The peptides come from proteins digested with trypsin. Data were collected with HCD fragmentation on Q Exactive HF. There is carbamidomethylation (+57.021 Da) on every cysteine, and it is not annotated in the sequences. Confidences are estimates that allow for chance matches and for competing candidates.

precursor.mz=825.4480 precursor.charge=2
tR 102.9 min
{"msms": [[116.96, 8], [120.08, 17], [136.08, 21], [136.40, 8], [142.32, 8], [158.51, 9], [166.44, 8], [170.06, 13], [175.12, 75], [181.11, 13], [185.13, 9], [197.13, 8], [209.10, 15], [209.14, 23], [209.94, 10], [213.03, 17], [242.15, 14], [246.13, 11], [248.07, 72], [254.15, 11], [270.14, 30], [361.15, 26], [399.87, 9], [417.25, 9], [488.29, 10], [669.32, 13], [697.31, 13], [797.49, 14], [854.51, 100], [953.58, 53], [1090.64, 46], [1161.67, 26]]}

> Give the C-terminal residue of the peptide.
R, that is, arginine.

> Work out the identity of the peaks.
175.12 [y1]; 181.11 [int AH-CO]; 185.13 [int IA]; 197.13 [int PV]; 209.10 [int AH]; 242.15 [int LQ]; 248.07 [b2]; 254.15 [int VGP]; 361.15 [b3]; 417.25 [y3]; 488.29 [y4]; 697.31 [b6]; 797.49 [y7]; 854.51 [y8]; 953.58 [y9]; 1090.64 [y10]; 1161.67 [y11]

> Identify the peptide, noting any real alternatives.
SCLQAHVGPVIALER
Probability correct: 0.99

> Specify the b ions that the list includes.
b2, b3 and b6.

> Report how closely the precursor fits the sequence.
From the calculated m/z, 825.4432, an error of +5.8 ppm follows.

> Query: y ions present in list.
y1, y3, y4, y7, y8, y9, y10 and y11.

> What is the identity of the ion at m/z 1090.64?
m/z 1090.64 is labelled y10, which refers to the last 10 residues (HVGPVIALER), charge 1+.